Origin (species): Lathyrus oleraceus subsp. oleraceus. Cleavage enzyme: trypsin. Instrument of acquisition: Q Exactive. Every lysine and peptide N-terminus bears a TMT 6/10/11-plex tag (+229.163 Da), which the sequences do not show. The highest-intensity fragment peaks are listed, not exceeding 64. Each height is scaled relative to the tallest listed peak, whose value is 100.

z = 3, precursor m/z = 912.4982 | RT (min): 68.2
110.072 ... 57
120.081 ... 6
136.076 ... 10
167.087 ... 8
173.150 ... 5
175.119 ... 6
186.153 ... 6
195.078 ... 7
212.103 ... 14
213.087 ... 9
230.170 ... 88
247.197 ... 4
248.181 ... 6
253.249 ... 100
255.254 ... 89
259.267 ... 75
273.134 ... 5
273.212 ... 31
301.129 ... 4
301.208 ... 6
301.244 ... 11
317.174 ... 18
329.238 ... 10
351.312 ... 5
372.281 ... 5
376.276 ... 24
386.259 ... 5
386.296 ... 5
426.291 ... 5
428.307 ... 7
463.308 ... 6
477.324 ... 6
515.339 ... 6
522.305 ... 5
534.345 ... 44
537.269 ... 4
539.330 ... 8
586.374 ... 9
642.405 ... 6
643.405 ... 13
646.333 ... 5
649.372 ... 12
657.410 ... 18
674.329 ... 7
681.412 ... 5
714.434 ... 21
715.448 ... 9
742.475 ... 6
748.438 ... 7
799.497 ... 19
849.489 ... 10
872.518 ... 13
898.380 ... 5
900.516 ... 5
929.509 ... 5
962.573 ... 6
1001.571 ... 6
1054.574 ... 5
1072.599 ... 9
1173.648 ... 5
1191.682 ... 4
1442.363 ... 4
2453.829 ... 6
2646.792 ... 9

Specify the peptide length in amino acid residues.
Residues: 22.

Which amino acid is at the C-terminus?
K, lysine.

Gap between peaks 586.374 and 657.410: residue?
The difference is 71.036, which corresponds to alanine (A), residue mass 71.037.

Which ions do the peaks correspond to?
376.276 (y_1 +K) | 477.324 (y_2 +T) | 534.345 (y_3 +G) | 649.372 (y_4 +D) | 748.438 (y_5 +V) | 849.489 (y_6 +T) | 962.573 (y_7 +L) | 1191.682 (y_9 +TQ) | 329.238 (b_1 +V) | 428.307 (b_2 +V) | 515.339 (b_3 +S) | 586.374 (b_4 +A) | 657.410 (b_5 +A) | 714.434 (b_6 +G) | 900.516 (b_7 +W) | 1001.571 (b_8 +T) | 1072.599 (b_9 +A) | 1173.648 (b_10 +T) | 301.244 (a_1) | 872.518 (a_7) | 110.072 (imm(H)) | 136.076 (imm(Y)) | 230.170 (intact tag)

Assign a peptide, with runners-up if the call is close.
1. VVSAAGWTATHYATQLTVDGTK (0.99)